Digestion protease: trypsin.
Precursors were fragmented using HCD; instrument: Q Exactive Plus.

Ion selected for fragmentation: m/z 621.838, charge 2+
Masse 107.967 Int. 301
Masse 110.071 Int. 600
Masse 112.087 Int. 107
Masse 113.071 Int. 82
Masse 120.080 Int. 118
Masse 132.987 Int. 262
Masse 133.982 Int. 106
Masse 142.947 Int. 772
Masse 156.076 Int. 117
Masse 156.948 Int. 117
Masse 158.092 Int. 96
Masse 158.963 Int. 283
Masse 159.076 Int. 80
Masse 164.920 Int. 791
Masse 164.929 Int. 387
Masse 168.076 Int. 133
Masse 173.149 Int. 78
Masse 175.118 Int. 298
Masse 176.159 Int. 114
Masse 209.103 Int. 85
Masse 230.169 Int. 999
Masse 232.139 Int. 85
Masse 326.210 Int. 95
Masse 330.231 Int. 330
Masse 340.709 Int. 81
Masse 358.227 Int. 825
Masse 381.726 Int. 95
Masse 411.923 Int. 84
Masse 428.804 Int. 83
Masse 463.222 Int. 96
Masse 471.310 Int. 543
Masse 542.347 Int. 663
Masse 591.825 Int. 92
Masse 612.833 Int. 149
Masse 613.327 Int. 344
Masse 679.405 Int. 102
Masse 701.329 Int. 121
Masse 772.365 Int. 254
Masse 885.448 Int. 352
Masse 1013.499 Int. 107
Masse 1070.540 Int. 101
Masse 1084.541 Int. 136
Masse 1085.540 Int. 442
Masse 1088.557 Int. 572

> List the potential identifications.
- [TMT6plex]-QLAHTGSSGR [0.99]

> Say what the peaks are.
110.071 -> imm(H); 112.087 -> imm(R-17); 158.092 -> y(1)-17; 159.076 -> int(TG); 175.118 -> y(1); 209.103 -> int(AH); 230.169 -> tag ion; 232.139 -> y(2); 330.231 -> a(1); 358.227 -> b(1); 381.726 -> b(5)-18^2; 463.222 -> y(5); 471.310 -> b(2); 542.347 -> b(3); 612.833 -> prec-18^2; 613.327 -> prec-17^2; 679.405 -> b(4); 701.329 -> y(7); 772.365 -> y(8); 885.448 -> y(9)

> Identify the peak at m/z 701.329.
m/z: 701.329 | Ion: y(7) | Description: the last 7 residues (HTGSSGR), charge 1+

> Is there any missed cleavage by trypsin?
None.

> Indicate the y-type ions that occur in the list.
y1, y2, y5, y7, y8 and y9.

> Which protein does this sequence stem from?
SH3 domain-binding protein 1 (Sh3bp1, P55194), residues 11 to 20.